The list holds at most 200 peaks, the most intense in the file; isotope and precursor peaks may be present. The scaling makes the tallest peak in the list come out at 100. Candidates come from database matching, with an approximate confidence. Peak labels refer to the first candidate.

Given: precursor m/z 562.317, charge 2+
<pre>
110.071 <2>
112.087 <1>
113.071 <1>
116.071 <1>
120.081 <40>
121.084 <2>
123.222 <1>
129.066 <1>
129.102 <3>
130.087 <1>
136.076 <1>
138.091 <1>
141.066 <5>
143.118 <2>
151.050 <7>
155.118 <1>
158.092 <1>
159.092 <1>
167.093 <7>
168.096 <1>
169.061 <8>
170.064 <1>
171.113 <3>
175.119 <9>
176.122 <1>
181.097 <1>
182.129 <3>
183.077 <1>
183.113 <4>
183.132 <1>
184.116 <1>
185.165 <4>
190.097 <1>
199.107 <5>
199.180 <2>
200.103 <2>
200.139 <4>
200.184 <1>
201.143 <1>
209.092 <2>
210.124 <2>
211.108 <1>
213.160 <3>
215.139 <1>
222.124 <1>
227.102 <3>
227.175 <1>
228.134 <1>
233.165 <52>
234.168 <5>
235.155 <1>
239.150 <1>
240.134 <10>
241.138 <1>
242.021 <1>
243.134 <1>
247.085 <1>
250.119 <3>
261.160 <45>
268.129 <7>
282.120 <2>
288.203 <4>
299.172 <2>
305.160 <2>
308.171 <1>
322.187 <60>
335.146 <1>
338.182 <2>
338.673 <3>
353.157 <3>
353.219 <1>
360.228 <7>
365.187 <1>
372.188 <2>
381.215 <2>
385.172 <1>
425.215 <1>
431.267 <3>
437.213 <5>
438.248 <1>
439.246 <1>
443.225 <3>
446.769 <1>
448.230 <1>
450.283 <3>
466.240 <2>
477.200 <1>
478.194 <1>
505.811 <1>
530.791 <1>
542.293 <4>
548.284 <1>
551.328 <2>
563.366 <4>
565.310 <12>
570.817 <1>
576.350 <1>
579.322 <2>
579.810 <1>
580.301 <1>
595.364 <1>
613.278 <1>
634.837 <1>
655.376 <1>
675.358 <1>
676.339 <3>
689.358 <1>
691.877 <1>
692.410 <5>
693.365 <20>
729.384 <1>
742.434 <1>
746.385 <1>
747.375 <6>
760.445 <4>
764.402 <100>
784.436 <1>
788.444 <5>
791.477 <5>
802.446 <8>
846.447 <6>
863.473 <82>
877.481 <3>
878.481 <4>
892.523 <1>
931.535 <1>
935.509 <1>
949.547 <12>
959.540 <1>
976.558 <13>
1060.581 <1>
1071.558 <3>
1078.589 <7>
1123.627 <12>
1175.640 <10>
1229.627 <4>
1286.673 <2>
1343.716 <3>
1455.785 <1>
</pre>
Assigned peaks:
y1 +R	175.119
y2 +F	322.187
y3 +D	437.213
y4 +K	565.310
y5 +Q	693.365
y6 +A	764.402
y7 +V	863.473
y8 +L	976.558
b2 +FL	261.160
b3 +V	360.228
b4 +A	431.267
b7 +QKD	802.446
y1-NH3	158.092
y2-NH3	305.160
y4-NH3	548.284
y5-H2O	675.358
y5-NH3	676.339
y5-H2O 2+	338.182
y5-NH3 2+	338.673
y6-NH3	747.375
y7-NH3	846.447
y8-NH3	959.540
b5-NH3	542.293
b7-H2O	784.436
a2	233.165
prec	1123.627
int(VA-CO)	143.118
int(VA)	171.113
int(LV-CO)	185.165
int(AQ)	200.103
int(LV)	213.160
int(VAQ)	299.172
int(QKD)	372.188
int(AQKD)	443.225
Imm-R-NH3	112.087
Imm-F	120.081
Imm-F isotope	121.084
y1 isotope	176.122
a2 isotope	234.168
Possible identities:
#1 FLVAQKDFR	99%
PTMs: none; Chemical formula: C53H82N14O13; Bond coverage: 8 of 8; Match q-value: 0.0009; Species: Homo sapiens; Peptide ends: one end was not made by the enzyme; Order not shown by the fragments: none

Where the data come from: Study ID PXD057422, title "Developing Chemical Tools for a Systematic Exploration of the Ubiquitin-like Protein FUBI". Sample species: Homo sapiens. Experimental condition: strain: HEK293T; material: cell lysate pulldown; extract: neutravidin affinity pulldown. The digesting enzyme was trypsin. MS used: Orbitrap Exploris 480. The software merged each recognised isotope cluster into one peak at charge 1.